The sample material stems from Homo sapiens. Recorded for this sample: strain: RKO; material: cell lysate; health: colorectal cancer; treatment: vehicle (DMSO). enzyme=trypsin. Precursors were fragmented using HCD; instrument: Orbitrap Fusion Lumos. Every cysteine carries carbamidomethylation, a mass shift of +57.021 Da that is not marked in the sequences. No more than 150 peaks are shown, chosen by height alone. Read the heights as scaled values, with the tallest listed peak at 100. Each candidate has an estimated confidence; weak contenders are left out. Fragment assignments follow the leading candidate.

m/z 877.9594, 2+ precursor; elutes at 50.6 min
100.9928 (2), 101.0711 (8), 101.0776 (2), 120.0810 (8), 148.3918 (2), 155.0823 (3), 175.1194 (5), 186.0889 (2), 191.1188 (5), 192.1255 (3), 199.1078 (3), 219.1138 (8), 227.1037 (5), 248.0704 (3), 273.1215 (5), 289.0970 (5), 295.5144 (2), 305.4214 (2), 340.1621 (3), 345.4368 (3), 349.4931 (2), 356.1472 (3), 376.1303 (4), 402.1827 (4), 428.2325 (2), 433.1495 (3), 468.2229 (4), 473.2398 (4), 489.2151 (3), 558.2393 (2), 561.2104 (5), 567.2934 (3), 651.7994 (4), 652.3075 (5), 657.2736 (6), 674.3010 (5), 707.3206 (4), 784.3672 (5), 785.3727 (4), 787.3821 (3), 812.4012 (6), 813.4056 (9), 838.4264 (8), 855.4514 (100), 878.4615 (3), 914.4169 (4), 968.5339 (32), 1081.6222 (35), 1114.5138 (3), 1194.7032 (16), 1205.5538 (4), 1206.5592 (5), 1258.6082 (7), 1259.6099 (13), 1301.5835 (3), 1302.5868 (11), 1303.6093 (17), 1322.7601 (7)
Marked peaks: y7 at 855.4514, y9 at 1081.6222, y8 at 968.5339, y10 at 1194.7032, y7-17 at 838.4264, Imm-Q at 101.0711, y11 at 1322.7601, b6-17 at 657.2736, y1 at 175.1194, b6 at 674.3010, b3 at 273.1215, CQ internal at 289.0970, b5 at 561.2104, CQI internal at 402.1827, PQNQ internal at 468.2229, SCQ internal at 376.1303, PQNQV internal at 567.2934, b7 at 787.3821, SC internal at 248.0704, PQN internal at 340.1621, SCQI internal at 489.2151, b4 at 433.1495, b2 at 186.0889, y7^2+ at 428.2325
Assignment: ANSCQIIIPQNQVNR
Confidence: confident
PTMs: only the fixed ones
Molecular formula: C72H123N25O24S
Calculated monoisotopic mass: 1753.8894 Da
Precursor mass error: +8.5 ppm
Matched intensity: 63%
Cleavages seen: 8 of 14
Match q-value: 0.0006
Precursor neutral mass: 1753.904 Da
Cleavage: one end was not made by the enzyme
Order taken from the database: A1-N2, P9-N14